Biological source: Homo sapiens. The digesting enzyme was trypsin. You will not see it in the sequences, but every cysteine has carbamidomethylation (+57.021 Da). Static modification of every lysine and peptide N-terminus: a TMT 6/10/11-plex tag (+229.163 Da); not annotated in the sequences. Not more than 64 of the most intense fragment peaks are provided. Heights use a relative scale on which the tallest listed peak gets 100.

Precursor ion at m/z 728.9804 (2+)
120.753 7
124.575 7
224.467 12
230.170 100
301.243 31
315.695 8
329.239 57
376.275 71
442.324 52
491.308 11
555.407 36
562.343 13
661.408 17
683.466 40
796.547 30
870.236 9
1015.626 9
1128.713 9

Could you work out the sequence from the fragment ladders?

The precursor's neutral mass is 1455.946 Da, given m/z 728.9804 and charge 2+.

y ions: C-terminus first, starting mass water plus a proton (19.018):
y1 376.275: +357.257 = K(+229.16)
y2 491.308: +115.033 = D
y3 562.343: +71.035 = A
y4 661.408: +99.065 = V
y ion 1015.626: +354.218 = an unassigned stretch
y ion 1128.713: +113.087 = L/I
How far from the last y ion to MH+? 328.24 = V with the terminal +229.16

b series read N-terminus first; origin at a proton (1.007):
b1 329.239: +328.232 = V with the terminal +229.16
b2 442.324: +113.085 = L/I
b3 555.407: +113.083 = L/I
b4 683.466: +128.059 = Q
b5 796.547: +113.081 = L/I

Spectrum assigned to VLLQLVADK (calc. 1455.943 Da). Caveat: nothing in these steps tells L from I.

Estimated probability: 99%
Interpreted peaks:
ion	m/z
whole tag	230.170
y1+	376.275
b1+	329.239
b2+	442.324
b4+	683.466
b3+	555.407
a1+	301.243
b5+	796.547
y4+	661.408
y3+	562.343
y2+	491.308
y8+	1128.713
y7+	1015.626